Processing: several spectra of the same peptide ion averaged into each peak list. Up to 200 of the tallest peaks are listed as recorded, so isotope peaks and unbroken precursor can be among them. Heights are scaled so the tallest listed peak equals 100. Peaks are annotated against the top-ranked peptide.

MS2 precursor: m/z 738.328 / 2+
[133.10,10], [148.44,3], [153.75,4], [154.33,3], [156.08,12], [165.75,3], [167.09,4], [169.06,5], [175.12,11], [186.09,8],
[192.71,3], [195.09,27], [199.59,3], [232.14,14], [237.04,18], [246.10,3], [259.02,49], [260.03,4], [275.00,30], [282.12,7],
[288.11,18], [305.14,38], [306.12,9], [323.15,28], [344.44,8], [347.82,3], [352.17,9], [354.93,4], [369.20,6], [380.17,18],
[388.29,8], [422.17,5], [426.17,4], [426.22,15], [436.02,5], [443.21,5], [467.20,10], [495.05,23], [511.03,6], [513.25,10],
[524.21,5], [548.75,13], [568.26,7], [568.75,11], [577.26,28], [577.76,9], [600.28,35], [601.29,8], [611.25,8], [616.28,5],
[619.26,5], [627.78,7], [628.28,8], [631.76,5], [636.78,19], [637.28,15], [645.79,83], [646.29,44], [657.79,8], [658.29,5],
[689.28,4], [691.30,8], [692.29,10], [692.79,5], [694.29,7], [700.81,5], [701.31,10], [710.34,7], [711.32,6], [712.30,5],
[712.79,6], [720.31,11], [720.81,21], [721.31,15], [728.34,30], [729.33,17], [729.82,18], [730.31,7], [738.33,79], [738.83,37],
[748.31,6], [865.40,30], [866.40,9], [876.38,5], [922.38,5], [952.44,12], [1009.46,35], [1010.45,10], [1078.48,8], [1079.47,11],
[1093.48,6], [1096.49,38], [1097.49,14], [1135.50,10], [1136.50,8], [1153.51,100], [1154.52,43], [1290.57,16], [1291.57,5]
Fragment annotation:
- 167.09: int(HG-CO)
- 169.06: b2-NH3+
- 175.12: y1+
- 186.09: b2+
- 195.09: int(HG)
- 232.14: y2+
- 282.12: int(HGS)
- 305.14: b3-H2O+
- 306.12: b3-NH3+
- 323.15: b3+
- 352.17: y3-NH3+
- 369.20: y3+
- 380.17: b4+
- 426.22: y4+
- 467.20: b5+
- 513.25: y5+
- 548.75: y11++
- 568.26: y12-H2O++
- 568.75: y12-NH3++
- 577.26: y12++
- 577.76: y12++ M+1
- 600.28: y6+
- 601.29: y6+ M+1
- 611.25: b7+
- 636.78: y13-H2O++
- 637.28: y13-H2O++ M+1
- 645.79: y13++
- 646.29: y13++ M+1
- 700.81: y14-H2O++
- 701.31: y14-NH3++
- 710.34: y7-H2O+
- 711.32: y7-NH3+
- 720.31: a8+
- 728.34: y7+
- 729.33: precursor-H2O++
- 729.82: precursor-NH3++
- 730.31: b8-H2O+
- 738.33: precursor++
- 738.83: precursor++ M+1
- 748.31: b8+
- 865.40: y8+
- 866.40: y8+ M+1
- 876.38: b9+
- 952.44: y9+
- 1009.46: y10+
- 1010.45: y10+ M+1
- 1078.48: y11-H2O+
- 1079.47: y11-NH3+
- 1096.49: y11+
- 1097.49: y11+ M+1
- 1135.50: y12-H2O+
- 1136.50: y12-H2O+ M+1
- 1153.51: y12+
- 1154.52: y12+ M+1
- 1290.57: y13+
- 1291.57: y13+ M+1
Top candidate: GQHGSGSHQSSGHGR
Confidence: 99%
Modified residues: none
Elemental formula: C56H86N26O22
Explained intensity: 74%
Protein: Hornerin (HRNR, Q86YZ3)
Protein positions: 753-767
Taxon: Homo sapiens
Residues whose order the peaks leave open: G1-Q2

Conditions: The sample was obtained from Homo sapiens. MS/MS fragmentation: HCD.